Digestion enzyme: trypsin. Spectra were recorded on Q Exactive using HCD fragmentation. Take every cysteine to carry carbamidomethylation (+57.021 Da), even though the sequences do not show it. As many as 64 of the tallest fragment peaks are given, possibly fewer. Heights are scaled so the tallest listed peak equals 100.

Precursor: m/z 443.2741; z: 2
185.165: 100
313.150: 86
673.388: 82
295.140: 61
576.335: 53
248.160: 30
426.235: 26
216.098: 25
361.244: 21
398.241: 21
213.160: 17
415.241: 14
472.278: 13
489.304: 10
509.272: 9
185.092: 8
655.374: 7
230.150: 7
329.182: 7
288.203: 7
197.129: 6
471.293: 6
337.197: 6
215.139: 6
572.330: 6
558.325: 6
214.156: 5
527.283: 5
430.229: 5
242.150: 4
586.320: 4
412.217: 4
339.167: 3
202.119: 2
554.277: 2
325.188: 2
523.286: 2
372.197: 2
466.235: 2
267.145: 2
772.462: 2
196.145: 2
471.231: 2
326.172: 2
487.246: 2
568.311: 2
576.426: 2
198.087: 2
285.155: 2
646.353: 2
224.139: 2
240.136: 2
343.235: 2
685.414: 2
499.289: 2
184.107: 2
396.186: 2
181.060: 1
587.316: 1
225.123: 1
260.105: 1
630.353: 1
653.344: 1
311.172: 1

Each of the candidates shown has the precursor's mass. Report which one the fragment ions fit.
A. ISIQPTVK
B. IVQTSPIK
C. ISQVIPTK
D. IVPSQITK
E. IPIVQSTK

D

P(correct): 0.99
Labelled peaks: 248.160 y2; 361.244 y3; 489.304 y4; 576.335 y5; 673.388 y6; 337.197 y6^2; 772.462 y7; 213.160 b2; 230.150 y2-H2O; 343.235 y3-H2O; 471.293 y4-H2O; 472.278 y4-NH3; 558.325 y5-H2O; 655.374 y6-H2O; 185.165 a2; 185.092 int PS; 197.129 int VP; 198.087 int SQ-H2O; 214.156 int QI-CO; 215.139 int IT; 216.098 int SQ; 242.150 int QI; 295.140 int PSQ-H2O; 311.172 int SQI-H2O; 313.150 int PSQ; 329.182 int SQI; 412.217 int VPSQ; 426.235 int PSQI; 430.229 int SQIT; 527.283 int PSQIT